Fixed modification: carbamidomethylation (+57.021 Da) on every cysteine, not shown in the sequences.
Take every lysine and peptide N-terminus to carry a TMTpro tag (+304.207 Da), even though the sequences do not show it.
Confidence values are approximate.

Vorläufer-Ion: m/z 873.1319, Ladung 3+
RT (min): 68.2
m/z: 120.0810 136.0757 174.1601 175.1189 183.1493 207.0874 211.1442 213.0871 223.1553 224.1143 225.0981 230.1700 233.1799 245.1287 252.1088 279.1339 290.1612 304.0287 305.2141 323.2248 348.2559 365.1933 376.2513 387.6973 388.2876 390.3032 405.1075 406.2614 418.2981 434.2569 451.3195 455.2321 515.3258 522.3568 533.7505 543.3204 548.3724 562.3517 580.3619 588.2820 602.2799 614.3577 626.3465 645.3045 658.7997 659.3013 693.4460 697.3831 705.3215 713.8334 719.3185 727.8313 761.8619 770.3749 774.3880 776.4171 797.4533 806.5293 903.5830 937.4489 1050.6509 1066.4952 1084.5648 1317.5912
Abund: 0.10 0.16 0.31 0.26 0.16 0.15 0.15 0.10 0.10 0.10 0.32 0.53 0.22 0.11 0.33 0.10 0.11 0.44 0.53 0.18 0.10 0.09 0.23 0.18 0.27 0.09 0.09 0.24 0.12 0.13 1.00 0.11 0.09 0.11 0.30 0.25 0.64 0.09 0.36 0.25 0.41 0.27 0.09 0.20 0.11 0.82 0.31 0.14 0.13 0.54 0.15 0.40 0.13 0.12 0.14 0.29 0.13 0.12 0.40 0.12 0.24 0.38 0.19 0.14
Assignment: THACYEHNHIFPLLEK, 99%
Formula: C107[13C]14H183N27[15N]4O31S; Theoretical neutral mass: 2616.3768 Da; Explained intensity: 54%; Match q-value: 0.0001; Observed mass: 2616.374 Da; Stretches of unproven order: none
Identified fragments: 120.08 (immonium F), 136.08 (immonium Y), 183.15 (internal-PL-CO), 211.14 (internal-PL), 224.11 (internal-HN-CO), 245.13 (internal-FP), 252.11 (internal-HN), 305.21 (whole tag), 365.19 (internal-NHI), 387.70 (b_4++), 406.26 (b_1), 451.32 (y_1), 515.33 (a_2), 533.75 (b_6++), 543.32 (b_2), 562.35 (y_2-H2O), 580.36 (y_2), 602.28 (b_7++), 614.36 (b_3), 659.30 (b_8++), 693.45 (y_3), 719.32 (b_9-NH3++), 727.83 (b_9++), 774.39 (b_4), 806.53 (y_4), 903.58 (y_5), 937.45 (b_5), 1050.65 (y_6), 1066.50 (b_6), 1317.59 (b_8)

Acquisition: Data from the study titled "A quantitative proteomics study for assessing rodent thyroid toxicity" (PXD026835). The sample material stems from Rattus norvegicus. Protease for the digest: trypsin. Acquired on Q Exactive HF with HCD.